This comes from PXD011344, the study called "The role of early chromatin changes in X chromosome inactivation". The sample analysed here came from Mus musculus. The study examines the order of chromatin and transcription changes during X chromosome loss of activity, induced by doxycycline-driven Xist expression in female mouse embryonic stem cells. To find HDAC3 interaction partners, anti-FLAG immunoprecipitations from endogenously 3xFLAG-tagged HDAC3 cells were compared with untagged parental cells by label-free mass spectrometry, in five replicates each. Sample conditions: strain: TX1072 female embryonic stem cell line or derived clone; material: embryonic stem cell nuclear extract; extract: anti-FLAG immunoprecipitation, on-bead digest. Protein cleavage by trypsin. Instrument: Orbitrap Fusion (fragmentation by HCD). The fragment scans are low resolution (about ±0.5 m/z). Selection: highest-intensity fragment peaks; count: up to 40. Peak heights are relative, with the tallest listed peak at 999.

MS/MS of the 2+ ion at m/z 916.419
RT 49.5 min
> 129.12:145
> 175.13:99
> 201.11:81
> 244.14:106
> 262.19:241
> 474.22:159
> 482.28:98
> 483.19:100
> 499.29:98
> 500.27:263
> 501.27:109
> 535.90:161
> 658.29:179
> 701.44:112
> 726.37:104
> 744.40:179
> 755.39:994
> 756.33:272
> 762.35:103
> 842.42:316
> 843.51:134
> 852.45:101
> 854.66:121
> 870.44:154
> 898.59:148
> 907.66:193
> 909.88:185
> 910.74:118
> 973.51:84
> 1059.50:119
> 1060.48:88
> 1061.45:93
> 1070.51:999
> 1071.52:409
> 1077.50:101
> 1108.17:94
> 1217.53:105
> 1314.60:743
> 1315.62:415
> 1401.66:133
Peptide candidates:
- GSQGTSPFPMSPPSPDSR, 0.99
Mods: none
Molecular formula: C77H118N22O28S
Theoretical neutral mass: 1830.8207 Da
Share of listed intensity explained: 78%
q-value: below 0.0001
Protein's organism: Mus musculus
Precursor neutral mass: 1830.823 Da
Order taken from the database: G1-T5, P13-S14, P15-D16
Matched peaks: y(1) (175.13), y(2)-H2O (244.14), y(2) (262.19), y(4) (474.22), b(6)-H2O (500.27), y(10)^2 (535.90), y(6) (658.29), y(13)^2 (701.44), b(8)-H2O (744.40), y(7) (755.39), y(7)+i (756.33), b(8) (762.35), y(8) (842.42), y(8)+i (843.51), precursor-H2O^2 (907.66), y(9) (973.51), b(11)-H2O (1059.50), y(10) (1070.51), y(10)+i (1071.52), b(11) (1077.50), y(11) (1217.53), y(12) (1314.60), y(12)+i (1315.62), y(13) (1401.66)